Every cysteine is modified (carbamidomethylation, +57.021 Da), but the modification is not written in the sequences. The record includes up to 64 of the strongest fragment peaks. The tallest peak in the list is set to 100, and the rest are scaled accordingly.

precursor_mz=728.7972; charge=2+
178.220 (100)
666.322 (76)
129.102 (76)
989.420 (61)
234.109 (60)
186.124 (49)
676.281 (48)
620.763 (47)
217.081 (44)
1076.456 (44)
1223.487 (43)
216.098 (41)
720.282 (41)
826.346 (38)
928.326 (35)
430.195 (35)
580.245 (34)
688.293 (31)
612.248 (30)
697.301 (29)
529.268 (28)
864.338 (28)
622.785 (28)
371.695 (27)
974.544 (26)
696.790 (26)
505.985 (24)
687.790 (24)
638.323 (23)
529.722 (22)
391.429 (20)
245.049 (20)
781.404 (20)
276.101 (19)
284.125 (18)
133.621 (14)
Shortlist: {"GKEDVHCYSM[+15.9949]QS": 0.99}
Mods: oxidation on M10; Formula: C58H89N17O23S2; Mass error: +2.7 ppm; Matched intensity: 56%; Bonds covered: 9 of 11; Cleavage: one end was not made by the enzyme; Order not shown by the fragments: G1-K2, E3-D4
Fragment matches:
178.220 (100) (none)
666.322 (76) (b6+)
129.102 (76) (none)
989.420 (61) (b8+)
234.109 (60) (y2+)
186.124 (49) (b2+)
676.281 (48) (b11++)
620.763 (47) (none)
217.081 (44) (y2-NH3+)
1076.456 (44) (b9+)
1223.487 (43) (b10+)
216.098 (41) (y2-H2O+)
720.282 (41) (p-NH3++)
826.346 (38) (b7+)
928.326 (35) (y7+)
430.195 (35) (b4+)
580.245 (34) (none)
688.293 (31) (none)
612.248 (30) (b10++)
697.301 (29) (none)
529.268 (28) (b5+)
864.338 (28) (y7-CH4SO+)
622.785 (28) (none)
371.695 (27) (none)
974.544 (26) (none)
696.790 (26) (none)
505.985 (24) (none)
687.790 (24) (none)
638.323 (23) (none)
529.722 (22) (b9-H2O++)
391.429 (20) (none)
245.049 (20) (none)
781.404 (20) (none)
276.101 (19) (M[+15.9949]Q internal)
284.125 (18) (none)
133.621 (14) (none)

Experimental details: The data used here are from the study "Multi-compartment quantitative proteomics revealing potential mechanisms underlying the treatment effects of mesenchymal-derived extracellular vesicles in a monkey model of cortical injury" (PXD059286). Sampled organism(s): Macaca mulatta. Protein digestion was performed with trypsin. Instrument and fragmentation method: Orbitrap Fusion Lumos, HCD.